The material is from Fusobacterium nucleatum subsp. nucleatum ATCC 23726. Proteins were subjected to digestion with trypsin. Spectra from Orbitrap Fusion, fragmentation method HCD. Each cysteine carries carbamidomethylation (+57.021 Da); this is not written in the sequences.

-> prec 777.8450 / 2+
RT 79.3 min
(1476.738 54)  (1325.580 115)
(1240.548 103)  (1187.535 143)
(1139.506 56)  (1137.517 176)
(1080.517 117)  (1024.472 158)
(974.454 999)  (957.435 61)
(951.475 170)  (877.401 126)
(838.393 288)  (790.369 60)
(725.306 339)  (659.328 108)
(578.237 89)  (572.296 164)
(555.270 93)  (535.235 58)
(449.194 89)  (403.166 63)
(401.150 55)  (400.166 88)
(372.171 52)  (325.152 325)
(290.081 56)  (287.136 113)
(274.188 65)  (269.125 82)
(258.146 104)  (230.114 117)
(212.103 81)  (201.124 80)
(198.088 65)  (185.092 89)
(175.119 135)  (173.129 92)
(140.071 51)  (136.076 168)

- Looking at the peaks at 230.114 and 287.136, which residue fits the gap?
  A gap of 57.022 fits glycine (G), residue mass 57.021.

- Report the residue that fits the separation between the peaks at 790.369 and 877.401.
  For a gap of 87.032, the match is serine (S), with residue mass 87.032.

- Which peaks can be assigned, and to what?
  y1+ 175.12
y5+ 572.30
y6+ 659.33
y7+ 790.37
y8+ 877.40
y9+ 974.45
y10+ 1137.52
y12+ 1325.58
b2+ 230.11
b3+ 287.14
y5-NH3+ 555.27
y9-NH3+ 957.44
b2-H2O+ 212.10
b3-H2O+ 269.13
b4-H2O+ 400.17
b4-NH3+ 401.15
int PS 185.09
int PSMS 403.17
immonium Y 136.08

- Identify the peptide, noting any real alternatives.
  * QTGMYPSMSPGGWR: 0.99